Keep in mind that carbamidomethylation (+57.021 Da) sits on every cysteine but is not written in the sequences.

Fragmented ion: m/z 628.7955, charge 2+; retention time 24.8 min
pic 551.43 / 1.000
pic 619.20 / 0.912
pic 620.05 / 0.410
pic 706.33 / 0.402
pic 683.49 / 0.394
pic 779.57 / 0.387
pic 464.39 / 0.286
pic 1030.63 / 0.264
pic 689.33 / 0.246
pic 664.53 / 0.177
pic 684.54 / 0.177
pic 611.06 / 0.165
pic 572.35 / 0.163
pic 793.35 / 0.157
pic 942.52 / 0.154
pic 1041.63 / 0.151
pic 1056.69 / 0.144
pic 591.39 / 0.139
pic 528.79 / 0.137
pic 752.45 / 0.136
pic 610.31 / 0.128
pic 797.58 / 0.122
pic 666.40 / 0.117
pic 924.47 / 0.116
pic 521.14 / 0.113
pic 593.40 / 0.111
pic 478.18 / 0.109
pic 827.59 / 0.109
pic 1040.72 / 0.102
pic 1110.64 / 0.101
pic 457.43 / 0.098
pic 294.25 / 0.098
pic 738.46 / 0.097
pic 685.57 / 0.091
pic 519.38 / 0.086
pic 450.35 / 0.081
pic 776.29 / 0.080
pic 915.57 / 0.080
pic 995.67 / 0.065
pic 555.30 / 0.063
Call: AENYDISPADR(+6)
Confidence: 0.99
Other contenders: none found
Mods: a heavy SILAC label on R11
Formula: C46[13C]6H79N15O21
Monoisotopic mass: 1255.5776 Da
Mass error: -0.9 ppm
Explained intensity: 44%
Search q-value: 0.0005
Organism: Mus musculus
Measured neutral mass: 1255.576 Da
Peaks accounted for:
450.35  a4
464.39  y4
478.18  b4
528.79  y9(2+)
551.43  y5
593.40  b5
664.53  y6
689.33  b6-NH3
706.33  b6
776.29  b7-NH3
779.57  y7
793.35  b7
942.52  y8
1056.69  y9

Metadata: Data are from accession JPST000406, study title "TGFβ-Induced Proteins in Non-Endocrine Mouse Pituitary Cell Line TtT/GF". The sample was sourced from Mus musculus. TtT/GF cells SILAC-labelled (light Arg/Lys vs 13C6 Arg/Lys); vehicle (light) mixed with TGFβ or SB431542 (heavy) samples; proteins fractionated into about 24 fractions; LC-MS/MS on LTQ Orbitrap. Experimental condition: strain: TtT/GF; material: cultured cells; silac mix: vehicle (light) and TGFβ (heavy); fraction: fraction 2. Proteins were digested with trypsin. Spectra from LTQ Orbitrap. Fragment masses are of low resolution, good to about 0.5 m/z.